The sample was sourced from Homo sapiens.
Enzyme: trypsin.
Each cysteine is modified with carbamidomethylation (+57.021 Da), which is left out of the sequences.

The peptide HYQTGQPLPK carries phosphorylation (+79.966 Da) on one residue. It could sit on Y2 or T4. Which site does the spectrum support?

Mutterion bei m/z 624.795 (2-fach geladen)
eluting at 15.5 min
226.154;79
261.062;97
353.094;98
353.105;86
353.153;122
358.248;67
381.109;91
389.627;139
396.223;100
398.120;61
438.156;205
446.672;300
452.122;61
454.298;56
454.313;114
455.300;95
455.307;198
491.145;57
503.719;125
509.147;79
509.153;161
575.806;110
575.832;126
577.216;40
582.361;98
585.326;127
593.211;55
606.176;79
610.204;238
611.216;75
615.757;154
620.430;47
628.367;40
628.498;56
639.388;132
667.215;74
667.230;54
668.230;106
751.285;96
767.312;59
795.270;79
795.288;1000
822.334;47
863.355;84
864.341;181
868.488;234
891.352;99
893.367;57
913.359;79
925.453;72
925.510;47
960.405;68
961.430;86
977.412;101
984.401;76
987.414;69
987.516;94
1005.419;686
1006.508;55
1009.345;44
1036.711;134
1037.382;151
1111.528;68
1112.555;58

b_3 at 509.153 and y_8 at 868.488 will fit Y2 but will not fit T4. The modification is on Y2: HY[Phospho]QTGQPLPK.

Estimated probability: 99%
Annotation: 226.15 y_2-H2O, 353.11 a_2, 389.63 b_6-NH3^2, 396.22 int GQPL, 438.16 b_7-NH3^2, 446.67 b_7^2, 454.30 y_4, 491.15 b_3-H2O, 509.15 b_3, 575.81 precursor-H3PO4^2, 582.36 y_5, 610.20 b_4, 639.39 y_6, 667.23 b_5, 795.29 b_6, 868.49 y_8, 987.41 b_8-H2O, 1005.42 b_8, 1111.53 y_9